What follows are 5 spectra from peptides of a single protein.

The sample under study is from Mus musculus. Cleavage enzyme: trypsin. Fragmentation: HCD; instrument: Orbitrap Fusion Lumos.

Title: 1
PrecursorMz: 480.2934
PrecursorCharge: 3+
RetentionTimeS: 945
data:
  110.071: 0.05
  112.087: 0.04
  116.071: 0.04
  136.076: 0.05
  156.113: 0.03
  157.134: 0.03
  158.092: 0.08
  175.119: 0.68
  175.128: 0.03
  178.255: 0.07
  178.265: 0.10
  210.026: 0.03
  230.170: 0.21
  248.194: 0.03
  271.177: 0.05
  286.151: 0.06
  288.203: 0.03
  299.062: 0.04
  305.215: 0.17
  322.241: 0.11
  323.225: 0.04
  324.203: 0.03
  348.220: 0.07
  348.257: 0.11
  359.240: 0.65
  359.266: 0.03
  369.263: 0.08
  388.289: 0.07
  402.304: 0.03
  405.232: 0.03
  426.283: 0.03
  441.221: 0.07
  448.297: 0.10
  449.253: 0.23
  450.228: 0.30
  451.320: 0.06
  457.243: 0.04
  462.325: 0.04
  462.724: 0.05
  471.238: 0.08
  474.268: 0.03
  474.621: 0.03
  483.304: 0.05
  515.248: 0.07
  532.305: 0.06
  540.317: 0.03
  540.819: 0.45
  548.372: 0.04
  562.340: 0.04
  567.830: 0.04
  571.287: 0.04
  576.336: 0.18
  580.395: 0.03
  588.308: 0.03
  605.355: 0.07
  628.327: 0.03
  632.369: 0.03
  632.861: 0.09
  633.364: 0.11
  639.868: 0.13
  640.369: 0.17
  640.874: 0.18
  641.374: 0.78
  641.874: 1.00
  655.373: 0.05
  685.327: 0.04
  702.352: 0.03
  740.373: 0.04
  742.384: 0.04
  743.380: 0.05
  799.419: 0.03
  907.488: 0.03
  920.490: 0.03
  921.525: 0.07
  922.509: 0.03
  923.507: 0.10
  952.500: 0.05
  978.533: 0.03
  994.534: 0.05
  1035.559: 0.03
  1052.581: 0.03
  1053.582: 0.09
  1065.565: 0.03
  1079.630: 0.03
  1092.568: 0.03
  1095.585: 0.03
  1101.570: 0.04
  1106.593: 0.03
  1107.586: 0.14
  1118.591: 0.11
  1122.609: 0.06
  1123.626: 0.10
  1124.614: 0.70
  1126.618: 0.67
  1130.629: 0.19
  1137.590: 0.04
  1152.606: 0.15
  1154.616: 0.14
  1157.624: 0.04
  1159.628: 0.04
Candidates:
1. (tmtpro)-K(tmtpro)NNDALR (very high, 99%)
Annotated peaks:
112.09 → imm. R-NH3
158.09 → y1-NH3
175.12 → y1
271.18 → y2-NH3
288.20 → y2
305.22 → cleaved tag
359.24 → y3
369.26 → b1(2+)
426.28 → b2(2+)
457.24 → y4-NH3
474.27 → y4
474.62 → p-NH3(3+)
483.30 → b3(2+)
532.31 → b4-NH3(2+)
540.82 → b4(2+)
571.29 → y5-NH3
576.34 → b5(2+)
588.31 → y5
685.33 → y6-NH3
702.35 → y6

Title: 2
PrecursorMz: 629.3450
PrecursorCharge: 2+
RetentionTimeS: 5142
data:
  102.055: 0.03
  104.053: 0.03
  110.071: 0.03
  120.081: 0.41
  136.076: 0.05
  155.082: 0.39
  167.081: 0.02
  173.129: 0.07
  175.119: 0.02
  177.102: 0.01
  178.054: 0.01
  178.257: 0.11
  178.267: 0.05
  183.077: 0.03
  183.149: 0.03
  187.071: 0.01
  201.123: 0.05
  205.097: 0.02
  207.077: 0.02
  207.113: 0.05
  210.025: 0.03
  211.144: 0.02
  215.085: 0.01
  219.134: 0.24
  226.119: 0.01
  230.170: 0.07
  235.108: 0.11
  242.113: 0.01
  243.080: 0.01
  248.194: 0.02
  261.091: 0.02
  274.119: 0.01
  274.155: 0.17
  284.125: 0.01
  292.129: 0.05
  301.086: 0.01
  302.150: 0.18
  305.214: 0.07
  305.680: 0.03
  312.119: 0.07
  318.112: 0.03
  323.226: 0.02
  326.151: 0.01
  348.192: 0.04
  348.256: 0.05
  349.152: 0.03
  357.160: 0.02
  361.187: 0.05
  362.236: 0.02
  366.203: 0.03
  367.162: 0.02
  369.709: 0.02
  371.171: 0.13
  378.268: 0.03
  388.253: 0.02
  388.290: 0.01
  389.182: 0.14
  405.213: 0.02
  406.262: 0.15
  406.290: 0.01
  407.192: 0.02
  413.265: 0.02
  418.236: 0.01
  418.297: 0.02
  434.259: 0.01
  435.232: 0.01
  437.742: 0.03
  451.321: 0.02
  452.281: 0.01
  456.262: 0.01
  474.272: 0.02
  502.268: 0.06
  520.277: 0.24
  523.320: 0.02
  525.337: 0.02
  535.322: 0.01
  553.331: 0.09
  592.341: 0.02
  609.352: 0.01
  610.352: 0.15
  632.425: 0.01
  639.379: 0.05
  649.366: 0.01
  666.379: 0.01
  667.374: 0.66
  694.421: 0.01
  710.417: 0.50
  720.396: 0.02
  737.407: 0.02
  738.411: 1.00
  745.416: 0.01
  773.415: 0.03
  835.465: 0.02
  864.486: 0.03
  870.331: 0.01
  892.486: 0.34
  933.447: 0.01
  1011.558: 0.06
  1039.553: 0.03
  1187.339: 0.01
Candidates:
1. (tmtpro)-TFGGAPGFSL (very high, 99%)
Annotated peaks:
120.08 → imm. F
155.08 → internal PG
177.10 → internal FG-CO
201.12 → y2-H2O
205.10 → internal FG
207.11 → internal FS-CO
219.13 → y2
226.12 → internal GAP
235.11 → internal FS
274.12 → internal GFS-H2O
292.13 → internal GFS
302.15 → internal PGF
305.21 → cleaved tag
348.19 → y3-H2O
366.20 → y3
378.27 → a1
389.18 → internal PGFS
405.21 → y4-H2O
406.26 → b1
502.27 → y5-H2O
520.28 → y5
525.34 → a2
535.32 → b2-H2O
553.33 → b2
592.34 → b3-H2O
610.35 → b3
639.38 → a4
649.37 → b4-H2O
667.37 → b4
710.42 → a5
720.40 → b5-H2O
738.41 → b5
835.47 → b6
864.49 → a7
892.49 → b7
1011.56 → a8
1039.55 → b8

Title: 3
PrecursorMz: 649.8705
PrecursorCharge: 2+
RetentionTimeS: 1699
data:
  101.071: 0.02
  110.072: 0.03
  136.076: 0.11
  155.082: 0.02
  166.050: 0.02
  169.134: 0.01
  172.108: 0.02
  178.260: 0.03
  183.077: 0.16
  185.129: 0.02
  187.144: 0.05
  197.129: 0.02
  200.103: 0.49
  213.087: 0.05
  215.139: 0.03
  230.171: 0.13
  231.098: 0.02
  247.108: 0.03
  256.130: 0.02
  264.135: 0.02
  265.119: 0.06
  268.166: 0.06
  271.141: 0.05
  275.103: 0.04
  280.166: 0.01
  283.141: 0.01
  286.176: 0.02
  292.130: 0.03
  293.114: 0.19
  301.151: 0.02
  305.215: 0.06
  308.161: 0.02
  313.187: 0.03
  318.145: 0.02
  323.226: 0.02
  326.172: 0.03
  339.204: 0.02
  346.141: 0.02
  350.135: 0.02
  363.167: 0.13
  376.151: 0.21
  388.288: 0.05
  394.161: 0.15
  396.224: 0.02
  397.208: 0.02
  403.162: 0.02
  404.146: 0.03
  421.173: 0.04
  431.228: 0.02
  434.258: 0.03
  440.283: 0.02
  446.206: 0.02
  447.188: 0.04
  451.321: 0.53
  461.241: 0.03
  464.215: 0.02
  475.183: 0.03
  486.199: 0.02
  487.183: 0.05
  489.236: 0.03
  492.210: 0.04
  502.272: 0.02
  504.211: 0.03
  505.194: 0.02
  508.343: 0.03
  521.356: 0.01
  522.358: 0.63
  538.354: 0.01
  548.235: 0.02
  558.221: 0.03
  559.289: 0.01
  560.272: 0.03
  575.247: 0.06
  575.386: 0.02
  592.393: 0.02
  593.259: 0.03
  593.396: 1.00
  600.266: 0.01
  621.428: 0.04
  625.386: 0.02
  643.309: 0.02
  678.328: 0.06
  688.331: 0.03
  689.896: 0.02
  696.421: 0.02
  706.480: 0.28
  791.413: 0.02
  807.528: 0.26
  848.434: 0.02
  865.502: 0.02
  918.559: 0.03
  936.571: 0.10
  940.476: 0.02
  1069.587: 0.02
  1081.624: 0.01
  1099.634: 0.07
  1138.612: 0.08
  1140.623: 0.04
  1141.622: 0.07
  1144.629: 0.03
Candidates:
1. AQYETIAAK(tmtpro) (very high, 99%)
Annotated peaks:
101.07 → imm. Q
136.08 → imm. Y
172.11 → a2
183.08 → b2-NH3
185.13 → internal IA
187.14 → internal TI-CO
197.13 → internal TI-H2O
200.10 → b2
213.09 → internal ET-H2O
215.14 → internal TI
231.10 → internal ET
264.14 → internal QY-CO
265.12 → internal YE-CO
268.17 → internal TIA-H2O
275.10 → internal YE-H2O
286.18 → internal TIA
292.13 → internal QY
293.11 → internal YE
305.22 → cleaved tag
346.14 → b3-NH3
363.17 → b3
376.15 → internal YET-H2O
394.16 → internal YET
403.16 → internal QYE-H2O
421.17 → internal QYE
451.32 → y1
464.22 → a4
475.18 → b4-NH3
492.21 → b4
522.36 → y2
575.25 → b5-H2O
575.39 → y3-H2O
593.26 → b5
593.40 → y3
688.33 → b6-H2O
706.48 → y4
807.53 → y5
918.56 → y6-H2O
936.57 → y6
1081.62 → y7-H2O
1099.63 → y7

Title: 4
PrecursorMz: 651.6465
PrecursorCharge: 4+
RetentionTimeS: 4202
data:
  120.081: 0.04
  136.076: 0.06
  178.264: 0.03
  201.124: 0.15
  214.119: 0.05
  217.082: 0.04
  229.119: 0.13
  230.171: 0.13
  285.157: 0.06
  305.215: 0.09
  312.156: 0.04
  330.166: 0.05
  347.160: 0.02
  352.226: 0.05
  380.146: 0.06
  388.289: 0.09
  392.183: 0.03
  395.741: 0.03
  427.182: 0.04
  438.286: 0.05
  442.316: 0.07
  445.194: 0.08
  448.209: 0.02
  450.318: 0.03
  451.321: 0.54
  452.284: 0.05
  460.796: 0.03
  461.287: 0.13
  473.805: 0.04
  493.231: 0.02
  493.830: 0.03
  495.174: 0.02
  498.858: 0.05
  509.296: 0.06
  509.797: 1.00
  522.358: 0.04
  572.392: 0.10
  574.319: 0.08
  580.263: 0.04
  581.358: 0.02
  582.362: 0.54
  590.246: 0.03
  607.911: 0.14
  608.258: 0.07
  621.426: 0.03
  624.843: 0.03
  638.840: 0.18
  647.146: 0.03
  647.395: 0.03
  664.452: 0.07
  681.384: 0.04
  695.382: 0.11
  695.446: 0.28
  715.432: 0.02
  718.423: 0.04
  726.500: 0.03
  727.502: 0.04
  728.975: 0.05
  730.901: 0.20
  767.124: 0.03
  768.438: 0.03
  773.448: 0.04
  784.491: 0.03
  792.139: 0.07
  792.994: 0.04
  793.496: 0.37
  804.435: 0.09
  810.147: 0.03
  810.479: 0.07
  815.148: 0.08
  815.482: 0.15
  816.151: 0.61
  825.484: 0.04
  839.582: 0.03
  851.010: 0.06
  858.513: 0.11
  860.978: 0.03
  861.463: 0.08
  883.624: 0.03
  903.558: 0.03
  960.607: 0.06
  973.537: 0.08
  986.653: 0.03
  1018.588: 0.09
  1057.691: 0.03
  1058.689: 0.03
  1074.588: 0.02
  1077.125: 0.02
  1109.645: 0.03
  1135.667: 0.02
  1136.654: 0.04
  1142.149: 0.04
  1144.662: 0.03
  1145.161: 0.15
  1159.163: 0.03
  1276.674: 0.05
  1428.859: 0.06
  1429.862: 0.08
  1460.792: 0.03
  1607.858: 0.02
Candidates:
1. (tmtpro)-RIESLN(deam)EEIAFLK(tmtpro)K(tmtpro) (very high, 99%)
Annotated peaks:
120.08 → imm. F
201.12 → internal SL
217.08 → internal ES
229.12 → internal LN(deam)
305.22 → cleaved tag
312.16 → internal IES-H2O
330.17 → internal IES
352.23 → b3(2+)
395.74 → b4(2+)
442.32 → y2(2+)
445.19 → internal ESLN(deam)
451.32 → y1
452.28 → b5(2+)
498.86 → y3(2+)
509.80 → b6(2+)
572.39 → y4(2+)
574.32 → b7(2+)
607.91 → y5(2+)
638.84 → b8(2+)
647.15 → p-H2O(4+)
647.40 → p-NH3(4+)
664.45 → y6(2+)
695.38 → b9(2+)
718.42 → b13(3+)
728.98 → y7(2+)
730.90 → b10(2+)
773.45 → b4-NH3
784.49 → y8-H2O(2+)
793.50 → y8(2+)
804.44 → b11(2+)
851.01 → y9(2+)
860.98 → b12(2+)
883.62 → y2
903.56 → b5
1018.59 → b6
1077.13 → b13(2+)
1276.67 → b8
1460.79 → b10
1607.86 → b11

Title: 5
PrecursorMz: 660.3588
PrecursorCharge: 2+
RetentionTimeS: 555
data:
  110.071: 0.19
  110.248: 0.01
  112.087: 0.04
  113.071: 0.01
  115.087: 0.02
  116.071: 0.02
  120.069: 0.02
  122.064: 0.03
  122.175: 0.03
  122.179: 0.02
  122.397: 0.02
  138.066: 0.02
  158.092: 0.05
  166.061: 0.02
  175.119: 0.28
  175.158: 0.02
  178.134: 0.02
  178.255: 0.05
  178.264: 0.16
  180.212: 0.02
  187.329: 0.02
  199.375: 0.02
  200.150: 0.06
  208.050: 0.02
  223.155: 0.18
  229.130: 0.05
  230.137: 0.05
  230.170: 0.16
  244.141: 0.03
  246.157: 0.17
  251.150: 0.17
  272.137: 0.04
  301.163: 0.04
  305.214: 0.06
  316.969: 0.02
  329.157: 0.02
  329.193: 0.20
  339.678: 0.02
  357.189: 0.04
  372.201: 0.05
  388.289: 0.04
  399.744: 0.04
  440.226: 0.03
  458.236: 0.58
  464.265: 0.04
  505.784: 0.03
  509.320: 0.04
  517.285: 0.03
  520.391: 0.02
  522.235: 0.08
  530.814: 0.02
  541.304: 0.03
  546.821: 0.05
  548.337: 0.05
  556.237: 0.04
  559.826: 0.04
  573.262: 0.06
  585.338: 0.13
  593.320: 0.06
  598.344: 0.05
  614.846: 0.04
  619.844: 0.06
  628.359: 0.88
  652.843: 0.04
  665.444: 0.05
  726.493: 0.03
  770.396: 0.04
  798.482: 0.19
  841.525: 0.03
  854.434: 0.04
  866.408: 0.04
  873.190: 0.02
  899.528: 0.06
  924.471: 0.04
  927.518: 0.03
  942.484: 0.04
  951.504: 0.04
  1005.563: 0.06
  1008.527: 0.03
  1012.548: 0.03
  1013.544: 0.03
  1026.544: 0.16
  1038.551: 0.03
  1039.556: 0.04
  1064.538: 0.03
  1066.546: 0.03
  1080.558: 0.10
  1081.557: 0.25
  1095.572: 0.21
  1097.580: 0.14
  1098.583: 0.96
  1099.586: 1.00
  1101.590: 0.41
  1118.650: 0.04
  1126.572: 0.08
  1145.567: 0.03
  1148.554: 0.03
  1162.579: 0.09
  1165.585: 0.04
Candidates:
1. HLK(tmtpro)DEM(ox)AR (very high, 98%)
Annotated peaks:
110.07 → imm. H
112.09 → imm. R-NH3
158.09 → y1-NH3
175.12 → y1
223.16 → a2
229.13 → y2-NH3
246.16 → y2
251.15 → b2
305.21 → cleaved tag
329.19 → y3-CH4SO
399.74 → b4(2+)
458.24 → y4-CH4SO
464.27 → b5(2+)
522.24 → y4
573.26 → y5-CH4SO
628.36 → p-CH4SO(2+)
665.44 → b3-H2O
798.48 → b4
899.53 → a5
927.52 → b5
1005.56 → y6-CH4SO
1118.65 → y7-CH4SO

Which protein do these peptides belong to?
Desmin (Des, P31001).

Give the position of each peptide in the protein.
TFGGAPGFSL (17-26), RIESLNEEIAFLKK (227-240), AQYETIAAK (278-286), KNNDALR (308-314), HLKDEMAR (375-382).

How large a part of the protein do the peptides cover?
48 of the 469 residues, or 10%.